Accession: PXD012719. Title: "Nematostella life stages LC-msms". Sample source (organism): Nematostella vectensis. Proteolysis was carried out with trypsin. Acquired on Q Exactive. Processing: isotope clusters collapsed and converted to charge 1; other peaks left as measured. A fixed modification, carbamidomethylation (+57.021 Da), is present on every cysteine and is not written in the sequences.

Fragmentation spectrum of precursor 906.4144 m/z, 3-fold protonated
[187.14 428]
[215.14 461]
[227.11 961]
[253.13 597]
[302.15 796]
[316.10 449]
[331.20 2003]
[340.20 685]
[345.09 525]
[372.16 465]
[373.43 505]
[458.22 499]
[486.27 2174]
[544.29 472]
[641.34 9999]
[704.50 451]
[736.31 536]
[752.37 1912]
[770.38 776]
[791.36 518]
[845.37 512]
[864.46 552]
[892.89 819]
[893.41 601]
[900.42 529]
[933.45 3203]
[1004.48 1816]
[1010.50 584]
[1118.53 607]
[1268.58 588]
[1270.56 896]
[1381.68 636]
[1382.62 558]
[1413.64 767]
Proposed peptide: LTQDKGGYDAYGGSWNAYEPGFLAH
Confidence: strong
Alternatives: none close
Share of listed intensity explained: 71% | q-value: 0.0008 | Source protein: Eukaryotic translation initiation factor 3 subunit E (v1g163572, A7RWP6) | Protein positions: 424-448 | Protein's organism: Nematostella vectensis | Precursor neutral mass: 2716.221 Da | Order not fixed by the main ion series: L1-T2, Q3-D4, K5-S14, G21-F22, A24-H25
Annotation: 187.14 (a2); 215.14 (b2); 227.11 (y2); 302.15 (internal-PGF); 340.20 (y3); 458.22 (b4); 486.27 (internal-PGFLA); 544.29 (y5); 641.34 (y6); 752.37 (y7-18); 770.38 (y7); 791.36 (b15-18(2+)); 892.89 (b17(2+)); 933.45 (y8); 1004.48 (y9); 1118.53 (y10); 1413.64 (b14)